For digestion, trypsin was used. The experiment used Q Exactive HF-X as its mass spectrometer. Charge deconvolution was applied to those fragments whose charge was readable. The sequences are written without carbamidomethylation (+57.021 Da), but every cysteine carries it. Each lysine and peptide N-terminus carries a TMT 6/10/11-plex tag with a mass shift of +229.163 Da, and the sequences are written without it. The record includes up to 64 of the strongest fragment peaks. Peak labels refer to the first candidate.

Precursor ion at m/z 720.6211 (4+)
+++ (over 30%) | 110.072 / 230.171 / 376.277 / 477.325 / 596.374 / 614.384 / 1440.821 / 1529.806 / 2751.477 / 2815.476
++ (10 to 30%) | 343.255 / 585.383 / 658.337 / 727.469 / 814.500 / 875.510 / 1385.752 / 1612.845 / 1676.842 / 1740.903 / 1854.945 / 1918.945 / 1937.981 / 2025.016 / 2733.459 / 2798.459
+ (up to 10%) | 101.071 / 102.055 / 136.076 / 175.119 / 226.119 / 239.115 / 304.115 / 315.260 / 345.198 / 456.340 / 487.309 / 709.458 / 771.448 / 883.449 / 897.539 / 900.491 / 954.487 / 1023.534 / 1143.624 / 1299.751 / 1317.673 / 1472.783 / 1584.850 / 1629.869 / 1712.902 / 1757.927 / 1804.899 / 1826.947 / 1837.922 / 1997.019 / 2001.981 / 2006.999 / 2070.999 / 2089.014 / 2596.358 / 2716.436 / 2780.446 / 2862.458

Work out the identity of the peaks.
[(101.071, "imm(Q)"), (102.055, "imm(E)"), (110.072, "imm(H)"), (230.171, "cleaved tag"), (239.115, "int HT"), (315.260, "a1"), (343.255, "b1"), (376.277, "y1"), (456.340, "b2"), (477.325, "y2"), (585.383, "b3"), (596.374, "y3-H2O"), (614.384, "y3"), (709.458, "y4-H2O"), (727.469, "y4"), (771.448, "b5"), (814.500, "y5"), (897.539, "y6-CH4SO"), (900.491, "b6"), (1143.624, "b8"), (1385.752, "b10"), (1472.783, "b11"), (1529.806, "b12"), (1612.845, "b13-CH4SO"), (1676.842, "b13"), (1740.903, "b14-CH4SO"), (1804.899, "b14"), (1854.945, "b15-CH4SO"), (1918.945, "b15"), (2001.981, "b16-CH4SO"), (2089.014, "b17-CH4SO")]

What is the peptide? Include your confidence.
LLEGEESRLESGM[+15.9949]QNM[+15.9949]SIHTK
Confidence in the match: very high, 99%
Close rivals: none found

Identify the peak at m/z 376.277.
The signal at m/z 376.277 is annotated y1: the last residue (K), charge 1+.

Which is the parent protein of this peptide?
Keratin, type II cytoskeletal 8 (KRT8, P05787), residues 394 to 414.

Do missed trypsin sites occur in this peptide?
1 (after R8).

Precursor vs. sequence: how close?
Compared with the calculated m/z (720.6215), the error amounts to -0.6 ppm.